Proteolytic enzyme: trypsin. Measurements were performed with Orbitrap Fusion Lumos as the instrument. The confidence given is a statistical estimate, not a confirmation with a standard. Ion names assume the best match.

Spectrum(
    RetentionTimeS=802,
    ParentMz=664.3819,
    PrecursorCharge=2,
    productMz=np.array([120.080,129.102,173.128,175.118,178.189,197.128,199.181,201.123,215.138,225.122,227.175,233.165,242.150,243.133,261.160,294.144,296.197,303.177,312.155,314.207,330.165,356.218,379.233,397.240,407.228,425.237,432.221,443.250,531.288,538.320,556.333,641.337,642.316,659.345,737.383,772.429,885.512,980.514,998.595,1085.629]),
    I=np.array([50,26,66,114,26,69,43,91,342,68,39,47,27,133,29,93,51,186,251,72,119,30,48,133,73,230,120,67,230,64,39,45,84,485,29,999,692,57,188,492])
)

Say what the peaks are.
173.128: internal LS-CO; 175.118: y1; 199.181: internal LL-CO; 201.123: internal LS; 215.138: a2; 225.122: b2-H2O; 227.175: internal LL; 242.150: internal LQ; 243.133: b2; 296.197: internal LSL-H2O; 303.177: y2; 312.155: b3-H2O; 314.207: internal LSL; 330.165: b3; 425.237: b4-H2O; 432.221: y3; 443.250: b4; 531.288: y4; 538.320: b5-H2O; 556.333: b5; 641.337: y5-H2O; 642.316: y5-NH3; 659.345: y5; 772.429: y6; 885.512: y7; 998.595: y8; 1085.629: y9

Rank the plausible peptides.
  ELSLLLQVEQR (confident)